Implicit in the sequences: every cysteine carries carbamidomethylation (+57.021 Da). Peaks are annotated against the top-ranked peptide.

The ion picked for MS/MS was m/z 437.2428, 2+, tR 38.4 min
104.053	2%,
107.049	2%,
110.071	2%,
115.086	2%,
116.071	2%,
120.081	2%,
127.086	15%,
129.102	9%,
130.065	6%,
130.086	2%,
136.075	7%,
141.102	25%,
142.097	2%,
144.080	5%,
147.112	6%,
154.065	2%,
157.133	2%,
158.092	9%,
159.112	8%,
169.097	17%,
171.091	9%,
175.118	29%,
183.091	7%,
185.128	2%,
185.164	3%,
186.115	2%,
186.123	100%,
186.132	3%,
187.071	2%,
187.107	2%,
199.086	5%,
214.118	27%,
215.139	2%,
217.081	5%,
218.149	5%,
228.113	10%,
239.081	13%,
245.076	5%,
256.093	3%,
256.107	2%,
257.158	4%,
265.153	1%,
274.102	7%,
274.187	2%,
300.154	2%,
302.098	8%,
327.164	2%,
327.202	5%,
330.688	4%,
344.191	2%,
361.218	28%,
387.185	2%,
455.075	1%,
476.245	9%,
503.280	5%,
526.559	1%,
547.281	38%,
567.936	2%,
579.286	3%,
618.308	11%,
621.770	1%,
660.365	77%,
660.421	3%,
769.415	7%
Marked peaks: 175.12 is y1+ +R | 274.19 is y2+ +V | 361.22 is y3+ +S | 476.25 is y4+ +D | 547.28 is y5+ +A | 660.37 is y6+ +I | 330.69 is y6++ | 214.12 is b2+ +NV | 327.20 is b3+ +I | 158.09 is y1-NH3+ | 257.16 is y2-NH3+ | 344.19 is y3-NH3+ | 186.12 is a2+ | 157.13 is IA-CO internal | 159.11 is SV-CO internal | 169.10 is SV-H2O internal | 185.13 is IA internal | 187.07 is AD internal | 187.11 is SV internal | 256.09 is ADS-H2O internal | 274.10 is ADS internal | 300.15 is IAD internal | 387.19 is IADS internal
Candidates:
  NVIADSVR (99%)
Modifications: none | Error: -0.6 ppm | Matched intensity: 65% | Bonds covered: 6 of 7 | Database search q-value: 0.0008

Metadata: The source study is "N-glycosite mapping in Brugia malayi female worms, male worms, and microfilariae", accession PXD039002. The sample was obtained from Brugia malayi. Sample conditions: material: whole worms; time: adult female; treatment: PNGase F deglycosylation in 18O water; extract: total tryptic peptides (no enrichment). Digestion enzyme: trypsin. Fragmentation by HCD; spectra measured on Q Exactive.